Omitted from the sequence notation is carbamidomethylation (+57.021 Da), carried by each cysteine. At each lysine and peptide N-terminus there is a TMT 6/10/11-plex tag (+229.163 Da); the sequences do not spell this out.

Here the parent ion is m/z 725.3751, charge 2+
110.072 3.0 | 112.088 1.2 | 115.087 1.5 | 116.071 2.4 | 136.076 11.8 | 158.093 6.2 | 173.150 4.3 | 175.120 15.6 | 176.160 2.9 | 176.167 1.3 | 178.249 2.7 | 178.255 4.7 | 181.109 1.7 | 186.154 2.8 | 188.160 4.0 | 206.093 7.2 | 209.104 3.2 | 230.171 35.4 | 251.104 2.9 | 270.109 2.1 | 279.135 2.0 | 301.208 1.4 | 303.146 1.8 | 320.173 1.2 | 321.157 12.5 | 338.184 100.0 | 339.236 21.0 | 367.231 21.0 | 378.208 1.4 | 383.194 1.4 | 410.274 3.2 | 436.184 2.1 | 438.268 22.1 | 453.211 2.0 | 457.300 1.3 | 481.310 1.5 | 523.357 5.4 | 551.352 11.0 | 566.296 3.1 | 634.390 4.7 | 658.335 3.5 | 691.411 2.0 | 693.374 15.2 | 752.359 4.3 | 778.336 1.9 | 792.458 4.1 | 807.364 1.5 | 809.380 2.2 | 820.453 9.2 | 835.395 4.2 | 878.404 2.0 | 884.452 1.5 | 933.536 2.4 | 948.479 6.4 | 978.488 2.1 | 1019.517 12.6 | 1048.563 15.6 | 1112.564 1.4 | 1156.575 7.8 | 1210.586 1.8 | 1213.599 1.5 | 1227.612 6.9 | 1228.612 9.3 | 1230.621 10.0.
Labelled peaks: [(175.120, "y1 +R"), (338.184, "y2 +Y"), (453.211, "y3 +D"), (566.296, "y4 +I"), (752.359, "y6 +GE"), (367.231, "b1 +H"), (438.268, "b2 +A"), (551.352, "b3 +L"), (378.208, "b5^2 +M(+15.99)G"), (884.452, "b6 +E"), (1112.564, "b8 +ID"), (158.093, "y1-17"), (320.173, "y2-18"), (321.157, "y2-17"), (436.184, "y3-17"), (835.395, "y7-64"), (948.479, "y8-64"), (1019.517, "y9-64"), (634.390, "b4-64"), (691.411, "b5-64"), (820.453, "b6-64"), (933.536, "b7-64"), (1048.563, "b8-64"), (339.236, "a1"), (410.274, "a2"), (523.357, "a3"), (693.374, "p-64^2"), (110.072, "imm. H"), (112.088, "imm. R-17"), (136.076, "imm. Y"), (230.171, "whole tag")]
Matches:
1. HALM(+15.99)GEIDYR [very strong, 99%]
Formula: C60[13C]4H101N16[15N]O19S
Theoretical neutral mass: 1448.7285 Da
Share of listed intensity explained: 77%
Bonds covered: 9 of 9
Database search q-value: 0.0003
Protein match: Hydantoinase/oxoprolinase (Dhaf_2734, B8FWE8)
Protein positions: 99-108
Species: Desulfitobacterium hafniense
Cleavage: one end was not made by the enzyme

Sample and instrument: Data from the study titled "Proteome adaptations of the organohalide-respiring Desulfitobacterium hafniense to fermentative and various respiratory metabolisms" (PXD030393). organism=Desulfitobacterium hafniense DCB-2. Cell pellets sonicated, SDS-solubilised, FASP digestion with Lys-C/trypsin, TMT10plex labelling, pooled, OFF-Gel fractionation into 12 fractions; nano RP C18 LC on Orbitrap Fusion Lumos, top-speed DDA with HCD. Conditions of this sample: strain: DCB-2; material: cells; extract: OFF-Gel peptide fraction; fraction: 05. Proteins were subjected to digestion with trypsin. The peptide ions were fragmented by HCD; the mass spectrometer was Orbitrap Fusion Lumos.